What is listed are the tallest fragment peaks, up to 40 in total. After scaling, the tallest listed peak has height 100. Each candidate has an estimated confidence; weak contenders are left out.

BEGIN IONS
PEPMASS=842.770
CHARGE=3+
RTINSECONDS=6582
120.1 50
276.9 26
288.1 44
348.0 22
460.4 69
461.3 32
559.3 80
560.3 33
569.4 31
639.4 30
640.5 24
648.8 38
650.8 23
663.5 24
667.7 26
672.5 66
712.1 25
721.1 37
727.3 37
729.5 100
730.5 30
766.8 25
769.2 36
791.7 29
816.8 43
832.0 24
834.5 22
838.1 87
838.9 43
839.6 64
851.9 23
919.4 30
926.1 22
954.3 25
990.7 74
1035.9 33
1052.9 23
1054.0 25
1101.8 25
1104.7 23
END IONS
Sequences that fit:
* DPLNEYKSEAFELFNGLVTALR (fairly confident, 90%)
PTMs: none
Chemical formula: C115H176N28O36
Theoretical neutral mass: 2525.2802 Da
Share of listed intensity explained: 40%
Cleavages seen: 7 of 21
Protein: Protein translocase subunit SecA (secA, B7KUB4)
Location: 830-851
Neutral mass: 2525.288 Da
Order not fixed by the main ion series: D1-E5, Y6-L13, F14-N15, T19-A20, L21-R22
Peak identities: 288.1 is y2; 460.4 is y4; 559.3 is y5; 672.5 is y6; 729.5 is y7; 990.7 is y9; 569.4 is b5; 769.2 is b13(2+); 120.1 is imm. F; 560.3 is y5 iso1; 730.5 is y7 iso1

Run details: Sample: Methylorubrum extorquens PA1. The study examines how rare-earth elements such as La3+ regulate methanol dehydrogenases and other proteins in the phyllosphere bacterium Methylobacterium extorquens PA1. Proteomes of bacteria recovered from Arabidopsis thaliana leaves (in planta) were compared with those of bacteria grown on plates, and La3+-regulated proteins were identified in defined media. Experimental condition: strain: PA1; material: bacterial cells. The enzyme used for digestion was trypsin. Which instrument and fragmentation? Orbitrap Fusion and HCD. The fragment scans are low resolution (about ±0.5 m/z).